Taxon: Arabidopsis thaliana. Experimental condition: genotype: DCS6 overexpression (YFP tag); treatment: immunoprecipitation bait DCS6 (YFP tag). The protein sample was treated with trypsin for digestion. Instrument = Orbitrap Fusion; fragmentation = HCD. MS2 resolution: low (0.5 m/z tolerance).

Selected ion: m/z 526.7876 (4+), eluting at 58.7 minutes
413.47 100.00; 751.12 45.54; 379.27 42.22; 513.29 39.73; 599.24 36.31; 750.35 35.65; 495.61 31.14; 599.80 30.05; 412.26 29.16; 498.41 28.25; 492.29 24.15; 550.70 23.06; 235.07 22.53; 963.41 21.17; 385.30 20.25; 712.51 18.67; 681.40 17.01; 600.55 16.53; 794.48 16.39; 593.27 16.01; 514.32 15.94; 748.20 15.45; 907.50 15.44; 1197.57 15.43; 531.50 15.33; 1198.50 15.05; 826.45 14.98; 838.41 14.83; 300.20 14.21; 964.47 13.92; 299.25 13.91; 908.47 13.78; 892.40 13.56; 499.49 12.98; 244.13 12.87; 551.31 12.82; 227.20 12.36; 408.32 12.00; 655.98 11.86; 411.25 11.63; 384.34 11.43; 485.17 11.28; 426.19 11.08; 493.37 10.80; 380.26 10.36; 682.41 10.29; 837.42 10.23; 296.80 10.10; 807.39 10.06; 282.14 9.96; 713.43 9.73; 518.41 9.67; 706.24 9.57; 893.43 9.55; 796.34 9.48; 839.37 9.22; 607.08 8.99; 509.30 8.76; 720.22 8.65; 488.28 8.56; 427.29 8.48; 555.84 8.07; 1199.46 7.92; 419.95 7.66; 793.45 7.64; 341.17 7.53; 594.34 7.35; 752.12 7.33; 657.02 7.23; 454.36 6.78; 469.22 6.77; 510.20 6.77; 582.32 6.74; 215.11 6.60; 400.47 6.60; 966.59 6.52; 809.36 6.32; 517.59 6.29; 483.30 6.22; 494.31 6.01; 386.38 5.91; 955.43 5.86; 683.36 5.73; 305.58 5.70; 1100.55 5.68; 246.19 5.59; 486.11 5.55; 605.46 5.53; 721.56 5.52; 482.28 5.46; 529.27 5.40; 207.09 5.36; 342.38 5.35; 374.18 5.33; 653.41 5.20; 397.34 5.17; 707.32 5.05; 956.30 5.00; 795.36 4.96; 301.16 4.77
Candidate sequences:
- RPATSPAIIPHAGDDLLGFR (99%)
Mods: none
Calculated mass: 2103.1225 Da
Error: -0.6 ppm
Backbone bonds with an ion: 12 of 19
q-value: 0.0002
Order not fixed by the main ion series: R1-T4, G13-D15, G18-R20
Fragment ions: 379.27 -> y3+, 513.29 -> b5+, 599.24 -> y11++, 750.35 -> b15++, 492.29 -> y4+, 550.70 -> y10++, 963.41 -> y9+, 712.51 -> y13++, 681.40 -> b7+, 794.48 -> b8+, 593.27 -> b6-NH3+, 514.32 -> b5+ 13C, 748.20 -> y14++, 907.50 -> b9+, 1197.57 -> y11+, 964.47 -> y9+ 13C, 892.40 -> y8+, 655.98 -> y12++, 426.19 -> b4+, 493.37 -> y4+ 13C, 380.26 -> y3+ 13C, 807.39 -> b16++, 893.43 -> y8+ 13C, 796.34 -> y15++, 607.08 -> b12++, 341.17 -> b7++, 594.34 -> b6-NH3+ 13C, 454.36 -> b9++, 582.32 -> a6+, 1100.55 -> y10+, 605.46 -> y5+, 482.28 -> y9++, 653.41 -> a7+, 795.36 -> b8+ 13C